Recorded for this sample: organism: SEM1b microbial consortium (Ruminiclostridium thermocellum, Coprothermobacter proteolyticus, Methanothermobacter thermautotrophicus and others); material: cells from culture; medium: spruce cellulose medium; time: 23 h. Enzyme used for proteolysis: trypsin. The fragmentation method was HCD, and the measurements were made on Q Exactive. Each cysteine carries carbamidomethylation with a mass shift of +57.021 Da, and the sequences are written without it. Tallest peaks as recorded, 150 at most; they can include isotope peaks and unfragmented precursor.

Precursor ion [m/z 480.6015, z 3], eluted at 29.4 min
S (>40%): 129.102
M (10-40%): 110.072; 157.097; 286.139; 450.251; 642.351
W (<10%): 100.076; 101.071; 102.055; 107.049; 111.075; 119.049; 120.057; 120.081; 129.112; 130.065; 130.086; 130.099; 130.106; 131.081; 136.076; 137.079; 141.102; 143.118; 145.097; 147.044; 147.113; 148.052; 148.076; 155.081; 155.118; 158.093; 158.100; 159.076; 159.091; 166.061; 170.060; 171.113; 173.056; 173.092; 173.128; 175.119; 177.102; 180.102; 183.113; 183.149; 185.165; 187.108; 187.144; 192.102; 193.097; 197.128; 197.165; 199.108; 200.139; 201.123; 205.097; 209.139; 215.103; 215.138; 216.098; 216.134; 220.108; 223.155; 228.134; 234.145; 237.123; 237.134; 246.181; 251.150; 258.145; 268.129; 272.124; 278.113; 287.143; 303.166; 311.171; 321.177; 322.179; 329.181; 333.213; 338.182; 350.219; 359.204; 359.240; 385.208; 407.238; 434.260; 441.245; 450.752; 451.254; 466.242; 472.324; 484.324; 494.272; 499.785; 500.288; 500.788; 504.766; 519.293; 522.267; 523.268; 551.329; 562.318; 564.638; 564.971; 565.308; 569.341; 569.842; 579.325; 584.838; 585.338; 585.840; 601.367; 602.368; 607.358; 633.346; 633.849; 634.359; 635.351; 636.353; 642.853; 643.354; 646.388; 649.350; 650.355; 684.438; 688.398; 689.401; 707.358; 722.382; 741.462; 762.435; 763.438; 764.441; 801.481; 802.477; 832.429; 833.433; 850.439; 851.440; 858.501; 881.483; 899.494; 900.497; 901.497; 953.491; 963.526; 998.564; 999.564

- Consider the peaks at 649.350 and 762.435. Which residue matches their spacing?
  The separation is 113.085, consistent with leucine or isoleucine (L/I) at residue mass 113.084.

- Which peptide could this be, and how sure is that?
  GVDGLVHISQISSK (confidence 99%)

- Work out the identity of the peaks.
  147.11 = y_1; 234.15 = y_2; 321.18 = y_3; 434.26 = y_4; 562.32 = y_5; 649.35 = y_6; 762.44 = y_7; 899.49 = y_8; 450.25 = y_8²⁺; 998.56 = y_9; 499.79 = y_9²⁺; 584.84 = y_11²⁺; 642.35 = y_12²⁺; 157.10 = b_2; 272.12 = b_3; 130.09 = y_1-NH3; 216.13 = y_2-H2O; 303.17 = y_3-H2O; 881.48 = y_8-H2O; 441.25 = y_8-H2O²⁺; 633.35 = y_12-H2O²⁺; 129.10 = a_2; 143.12 = internal GL-CO; 171.11 = internal GL; 173.06 = internal DG; 173.13 = internal IS-CO; 183.11 = internal IS-H2O; 187.11 = internal VD-CO; 201.12 = internal IS; 209.14 = internal VH-CO; 215.10 = internal VD; 216.10 = internal SQ; 223.16 = internal HI-CO; 237.13 = internal VH; 251.15 = internal HI; 286.14 = internal DGL; 311.17 = internal ISQ-H2O; 329.18 = internal ISQ; 338.18 = internal HIS; 350.22 = internal LVH; 385.21 = internal VDGL; 407.24 = internal GLVH; 466.24 = internal HISQ; 101.07 = imm Q; 110.07 = imm H; 111.08 = imm H M+1; 158.10 = b_2 M+1; 287.14 = internal DGL M+1; 322.18 = y_3 M+1; 450.75 = y_8²⁺ M+1; 451.25 = y_8²⁺ M+2; 500.29 = y_9²⁺ M+1; 500.79 = y_9²⁺ M+2; 585.34 = y_11²⁺ M+1; 585.84 = y_11²⁺ M+2; 633.85 = y_12-H2O²⁺ M+1; 642.85 = y_12²⁺ M+1; 643.35 = y_12²⁺ M+2; 650.36 = y_6 M+1; 763.44 = y_7 M+1; 764.44 = y_7 M+2; 900.50 = y_8 M+1; 901.50 = y_8 M+2; 999.56 = y_9 M+1